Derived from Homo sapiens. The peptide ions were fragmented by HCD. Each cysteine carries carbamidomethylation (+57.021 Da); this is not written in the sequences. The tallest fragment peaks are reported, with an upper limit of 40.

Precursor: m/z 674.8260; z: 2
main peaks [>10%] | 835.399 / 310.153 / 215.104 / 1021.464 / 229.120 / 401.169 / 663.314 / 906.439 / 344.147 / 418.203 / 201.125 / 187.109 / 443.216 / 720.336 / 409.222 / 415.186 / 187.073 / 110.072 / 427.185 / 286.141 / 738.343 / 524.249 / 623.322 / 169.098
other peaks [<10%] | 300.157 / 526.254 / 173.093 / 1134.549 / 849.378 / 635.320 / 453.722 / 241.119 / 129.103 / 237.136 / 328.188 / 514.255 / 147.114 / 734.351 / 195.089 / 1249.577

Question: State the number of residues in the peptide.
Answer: It contains 13 residues.

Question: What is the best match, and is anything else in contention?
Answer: {"VDIN(deam)APDVDVHGP": "confident"}

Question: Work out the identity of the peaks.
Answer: 173.093 = y2 +GP | 310.153 = y3 +H | 409.222 = y4 +V | 524.249 = y5 +D | 623.322 = y6 +V | 738.343 = y7 +D | 835.399 = y8 +P | 418.203 = y8(2+) | 906.439 = y9 +A | 453.722 = y9(2+) | 1021.464 = y10 +N(deam) | 1134.549 = y11 +I | 1249.577 = y12 +D | 215.104 = b2 +VD | 328.188 = b3 +I | 443.216 = b4 +N(deam) | 514.255 = b5 +A | 720.336 = y7-H2O | 187.109 = a2 | 169.098 = int(AP) | 187.073 = int(N(deam)A) | 195.089 = int(HG) | 201.125 = int(DI-CO) | 229.120 = int(DI) | 237.136 = int(VH) | 300.157 = int(IN(deam)A) | 344.147 = int(DIN(deam)) | 415.186 = int(DIN(deam)A) | 427.185 = int(PDVD) | 526.254 = int(PDVDV) | 663.314 = int(PDVDVH) | 110.072 = imm H